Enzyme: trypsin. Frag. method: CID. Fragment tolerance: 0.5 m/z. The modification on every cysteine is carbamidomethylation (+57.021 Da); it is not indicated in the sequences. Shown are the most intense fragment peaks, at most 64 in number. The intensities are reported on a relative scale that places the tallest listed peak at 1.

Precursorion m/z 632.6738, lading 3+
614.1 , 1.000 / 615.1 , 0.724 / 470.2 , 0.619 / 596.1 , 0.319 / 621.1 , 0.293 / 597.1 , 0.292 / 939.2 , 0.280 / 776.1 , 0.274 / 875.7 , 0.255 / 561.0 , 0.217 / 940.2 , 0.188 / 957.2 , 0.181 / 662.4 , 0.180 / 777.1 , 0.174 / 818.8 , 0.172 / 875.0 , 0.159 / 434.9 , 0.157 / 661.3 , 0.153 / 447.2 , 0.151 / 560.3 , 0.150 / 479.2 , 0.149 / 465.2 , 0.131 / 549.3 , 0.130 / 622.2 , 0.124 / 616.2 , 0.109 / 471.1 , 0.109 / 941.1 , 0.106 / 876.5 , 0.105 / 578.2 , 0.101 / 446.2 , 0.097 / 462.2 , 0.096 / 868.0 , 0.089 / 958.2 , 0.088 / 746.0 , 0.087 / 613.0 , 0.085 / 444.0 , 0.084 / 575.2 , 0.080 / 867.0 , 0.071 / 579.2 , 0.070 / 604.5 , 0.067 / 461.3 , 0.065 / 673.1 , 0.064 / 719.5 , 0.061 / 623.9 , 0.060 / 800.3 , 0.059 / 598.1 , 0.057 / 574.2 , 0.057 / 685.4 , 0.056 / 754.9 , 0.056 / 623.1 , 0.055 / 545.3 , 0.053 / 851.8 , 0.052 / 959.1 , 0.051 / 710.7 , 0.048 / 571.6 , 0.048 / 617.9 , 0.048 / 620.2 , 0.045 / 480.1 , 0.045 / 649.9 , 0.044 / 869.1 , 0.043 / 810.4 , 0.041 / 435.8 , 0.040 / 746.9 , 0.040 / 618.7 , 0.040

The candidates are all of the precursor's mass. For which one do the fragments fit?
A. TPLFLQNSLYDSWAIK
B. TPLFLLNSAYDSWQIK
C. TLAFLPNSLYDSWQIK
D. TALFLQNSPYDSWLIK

B: TPLFLLNSAYDSWQIK.

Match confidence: 0.90
Labelled peaks:
| m/z | ion |
|---|---|
| 574.2 | y4 |
| 661.3 | y5 |
| 776.1 | y6 |
| 939.2 | y7 |
| 549.3 | y9++ |
| 685.4 | b6 |
| 957.2 | b9 |
| 479.2 | b9++ |
| 818.8 | b14++ |
| 470.2 | b9-H2O++ or y7++ |
| 777.1 | y6 iso1 |
| 940.2 | y7 iso1 |
| 958.2 | b9 iso1 |